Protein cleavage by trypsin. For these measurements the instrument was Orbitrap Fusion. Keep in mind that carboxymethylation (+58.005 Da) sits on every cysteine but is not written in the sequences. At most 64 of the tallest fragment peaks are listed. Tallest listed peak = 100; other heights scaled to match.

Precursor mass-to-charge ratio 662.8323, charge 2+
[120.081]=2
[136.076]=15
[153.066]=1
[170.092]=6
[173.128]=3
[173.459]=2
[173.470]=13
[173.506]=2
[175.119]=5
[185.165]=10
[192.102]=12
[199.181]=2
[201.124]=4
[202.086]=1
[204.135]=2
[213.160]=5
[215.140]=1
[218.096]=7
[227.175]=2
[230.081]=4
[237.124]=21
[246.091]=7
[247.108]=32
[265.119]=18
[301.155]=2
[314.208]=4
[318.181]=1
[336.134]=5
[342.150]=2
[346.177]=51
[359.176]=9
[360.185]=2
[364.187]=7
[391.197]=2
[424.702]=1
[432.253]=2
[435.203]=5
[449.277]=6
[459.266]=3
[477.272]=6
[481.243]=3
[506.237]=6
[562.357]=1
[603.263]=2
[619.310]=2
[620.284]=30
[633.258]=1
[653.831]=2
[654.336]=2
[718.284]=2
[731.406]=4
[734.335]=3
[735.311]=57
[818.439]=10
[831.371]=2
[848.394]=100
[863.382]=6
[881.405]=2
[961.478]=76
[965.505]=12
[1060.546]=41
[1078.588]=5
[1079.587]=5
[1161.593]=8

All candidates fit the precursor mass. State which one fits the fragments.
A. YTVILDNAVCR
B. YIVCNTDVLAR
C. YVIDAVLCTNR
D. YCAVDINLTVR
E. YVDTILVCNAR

Choice A (YTVILDNAVCR).

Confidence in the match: secure, 99%
Annotated peaks: y7 (848.394), y8 (961.478), y6 (735.311), b3-H2O (346.177), y9 (1060.546), b2-H2O (247.108), y5 (620.284), a2 (237.124), b2 (265.119), imm(Y) (136.076), internal VI-CO (185.165), y10 (1161.593), b3 (364.187), a4 (449.277), y4 (506.237), b4 (477.272), internal VI (213.160), y3 (435.203), y1 (175.119), y2 (336.134), internal TV (201.124), internal TVI (314.208), internal TV-CO (173.128), y8++ (481.243), b4-H2O (459.266), y7-NH3 (831.371), y6-NH3 (718.284), internal IL-CO (199.181), parent-H2O++ M+1 (654.336), parent-H2O++ (653.831), internal IL (227.175), y7++ (424.702)
Likely co-fragmented peptide: NMLFSGTNIAAGK, 2+, precursor 662.34. Ions: y2 (204.135), b2 (246.091), b3 (359.176), y8 (731.406), y9 (818.439), y10 (965.505), y11 (1078.588)